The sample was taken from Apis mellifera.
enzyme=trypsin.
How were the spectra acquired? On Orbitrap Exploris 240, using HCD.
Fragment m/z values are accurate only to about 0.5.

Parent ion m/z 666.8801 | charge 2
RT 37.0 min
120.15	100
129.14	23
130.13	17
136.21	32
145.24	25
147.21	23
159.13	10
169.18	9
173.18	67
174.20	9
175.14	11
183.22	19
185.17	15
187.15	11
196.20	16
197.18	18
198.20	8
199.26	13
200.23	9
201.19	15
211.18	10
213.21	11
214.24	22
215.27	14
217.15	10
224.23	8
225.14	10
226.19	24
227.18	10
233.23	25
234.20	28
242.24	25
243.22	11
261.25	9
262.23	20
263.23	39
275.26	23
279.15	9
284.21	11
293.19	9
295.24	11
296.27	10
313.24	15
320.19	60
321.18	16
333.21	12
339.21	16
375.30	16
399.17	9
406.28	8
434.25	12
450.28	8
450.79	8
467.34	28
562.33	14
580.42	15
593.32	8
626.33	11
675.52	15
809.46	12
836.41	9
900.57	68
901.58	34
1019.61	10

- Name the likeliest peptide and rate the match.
  * TAFIPQIQISSK (confident)

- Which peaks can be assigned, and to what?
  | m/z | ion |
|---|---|
| 120.15 | Imm-F |
| 129.14 | y1-H2O+ |
| 145.24 | a2+ |
| 147.21 | y1+ |
| 173.18 | b2+ |
| 217.15 | y2-NH3+ |
| 234.20 | y2+ |
| 320.19 | b3+ |
| 321.18 | y3+ |
| 434.25 | y4+ |
| 450.79 | y8++ |
| 562.33 | y5+ |
| 675.52 | y6+ |
| 900.57 | y8+ |
| 901.58 | y8+ M+1 |

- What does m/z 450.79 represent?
  mz=450.79; ion=y8++; description=the last 8 residues (PQIQISSK), charge 2+

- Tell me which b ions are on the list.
  b2 and b3.